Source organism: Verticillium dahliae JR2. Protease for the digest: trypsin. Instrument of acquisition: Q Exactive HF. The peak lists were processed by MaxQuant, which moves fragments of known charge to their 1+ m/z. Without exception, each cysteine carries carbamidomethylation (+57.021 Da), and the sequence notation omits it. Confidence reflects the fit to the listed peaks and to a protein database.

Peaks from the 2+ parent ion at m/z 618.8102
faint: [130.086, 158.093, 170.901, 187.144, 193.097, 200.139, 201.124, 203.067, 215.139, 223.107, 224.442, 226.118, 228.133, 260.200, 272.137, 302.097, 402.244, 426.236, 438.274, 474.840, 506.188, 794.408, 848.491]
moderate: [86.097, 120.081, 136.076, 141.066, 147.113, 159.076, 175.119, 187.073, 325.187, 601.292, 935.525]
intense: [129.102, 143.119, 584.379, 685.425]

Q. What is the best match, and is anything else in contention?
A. ADDSYTPGAVLK
Match confidence: firm, 99%

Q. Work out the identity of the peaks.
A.
mz,ion
147.113,y1
260.200,y2
584.379,y6
685.425,y7
848.491,y8
935.525,y9
187.073,b2
302.097,b3
129.102,y1-H2O
130.086,y1-NH3
159.076,a2
203.067,internal-DS
226.118,internal-PGA
228.133,internal-GAV
325.187,internal-PGAV
438.274,internal-PGAVL
86.097,imm(L/I)
136.076,imm(Y)